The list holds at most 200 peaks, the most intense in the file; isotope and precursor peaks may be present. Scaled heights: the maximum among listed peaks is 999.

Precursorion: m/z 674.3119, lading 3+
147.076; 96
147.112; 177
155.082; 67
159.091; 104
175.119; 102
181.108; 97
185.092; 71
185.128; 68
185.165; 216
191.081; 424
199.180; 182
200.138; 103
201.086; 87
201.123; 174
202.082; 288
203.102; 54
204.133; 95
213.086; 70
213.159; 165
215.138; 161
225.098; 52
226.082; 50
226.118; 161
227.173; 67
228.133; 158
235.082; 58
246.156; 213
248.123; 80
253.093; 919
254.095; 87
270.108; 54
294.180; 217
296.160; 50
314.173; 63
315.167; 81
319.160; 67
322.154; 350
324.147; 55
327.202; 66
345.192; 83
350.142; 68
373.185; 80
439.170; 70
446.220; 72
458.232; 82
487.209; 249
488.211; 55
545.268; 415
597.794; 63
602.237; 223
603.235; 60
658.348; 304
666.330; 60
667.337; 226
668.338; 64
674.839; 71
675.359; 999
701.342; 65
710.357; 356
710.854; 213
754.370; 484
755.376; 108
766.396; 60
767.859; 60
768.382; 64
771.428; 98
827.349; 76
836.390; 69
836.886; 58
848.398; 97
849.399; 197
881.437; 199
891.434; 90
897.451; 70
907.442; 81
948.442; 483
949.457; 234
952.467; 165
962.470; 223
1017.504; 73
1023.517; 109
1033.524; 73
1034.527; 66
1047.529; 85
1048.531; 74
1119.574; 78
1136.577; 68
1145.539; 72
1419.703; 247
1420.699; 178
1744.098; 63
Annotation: y1 = 147.112, y2 = 294.180, y6 = 667.337, y7 = 754.370, y8 = 891.434, y8^2 = 446.220, y9 = 948.442, y10 = 1047.529, y11^2 = 597.794, y14 = 1419.703, y14^2 = 710.357, y15^2 = 767.859, y16^2 = 836.390, b3 = 487.209, b4 = 602.237, b5^2 = 350.142, b7 = 827.349, y14-H2O^2 = 701.342, a2 = 322.154, int. PGA = 226.118, int. DPG = 270.108, int. PGAF = 373.185, int. WHD = 439.170, immonium W = 159.091, b3 13C = 488.211, b4 13C = 603.235, y6 13C = 668.338, y14^2 13C = 710.854, y7 13C = 755.376, y16^2 13C = 836.886, y10 13C = 1048.531, y14 13C = 1420.699
First choice: YWHDPGAFVGHSSGTQFK
Confidence: 0.99
Alternatives: n/a
Precursor error: -4.4 ppm | Organism: Saccharomyces cerevisiae | Neutral mass: 2019.914 Da | Stretches of unproven order: Y1-W2, G6-A7, S13-Q16

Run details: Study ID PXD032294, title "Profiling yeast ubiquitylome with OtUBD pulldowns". The biological material was derived from Saccharomyces cerevisiae. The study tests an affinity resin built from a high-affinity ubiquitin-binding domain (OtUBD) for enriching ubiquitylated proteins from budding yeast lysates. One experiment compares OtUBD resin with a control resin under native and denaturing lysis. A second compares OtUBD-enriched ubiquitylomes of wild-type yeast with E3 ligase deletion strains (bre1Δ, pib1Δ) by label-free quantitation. The sample: material: whole cell lysate, affinity pulldown eluate; medium: YPD; time: mid-exponential phase. Proteolysis: trypsin. Spectra were acquired on Q Exactive.